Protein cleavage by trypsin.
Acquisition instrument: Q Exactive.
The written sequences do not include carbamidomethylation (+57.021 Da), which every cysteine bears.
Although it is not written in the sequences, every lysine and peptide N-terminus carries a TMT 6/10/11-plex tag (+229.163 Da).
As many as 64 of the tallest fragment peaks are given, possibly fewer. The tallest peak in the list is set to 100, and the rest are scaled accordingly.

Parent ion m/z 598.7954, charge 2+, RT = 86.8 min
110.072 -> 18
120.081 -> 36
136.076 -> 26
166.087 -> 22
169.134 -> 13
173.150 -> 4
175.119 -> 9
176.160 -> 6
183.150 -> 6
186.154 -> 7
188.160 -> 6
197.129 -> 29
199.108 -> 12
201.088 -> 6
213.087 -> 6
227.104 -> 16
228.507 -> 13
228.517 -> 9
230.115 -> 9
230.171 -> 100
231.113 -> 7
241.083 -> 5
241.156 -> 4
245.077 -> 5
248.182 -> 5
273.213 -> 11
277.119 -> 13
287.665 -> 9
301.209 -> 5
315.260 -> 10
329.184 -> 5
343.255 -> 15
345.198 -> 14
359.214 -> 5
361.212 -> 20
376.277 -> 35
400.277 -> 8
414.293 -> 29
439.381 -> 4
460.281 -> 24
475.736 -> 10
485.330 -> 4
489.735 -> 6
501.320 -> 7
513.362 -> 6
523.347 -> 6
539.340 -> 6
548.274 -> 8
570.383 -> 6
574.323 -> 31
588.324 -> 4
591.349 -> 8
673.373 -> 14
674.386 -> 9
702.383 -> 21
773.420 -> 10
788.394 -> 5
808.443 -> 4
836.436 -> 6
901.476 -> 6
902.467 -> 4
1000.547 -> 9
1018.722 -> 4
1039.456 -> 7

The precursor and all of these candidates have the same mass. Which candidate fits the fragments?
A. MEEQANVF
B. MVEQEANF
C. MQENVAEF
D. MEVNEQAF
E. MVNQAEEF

Choice E (MVNQAEEF).

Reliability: 99%
Identified fragments: 120.081 Imm-F, 166.087 y1, 230.171 intact tag, 277.119 y2-18, 361.212 b1, 460.281 b2, 574.323 b3, 674.386 a4, 702.383 b4, 773.420 b5, 902.467 b6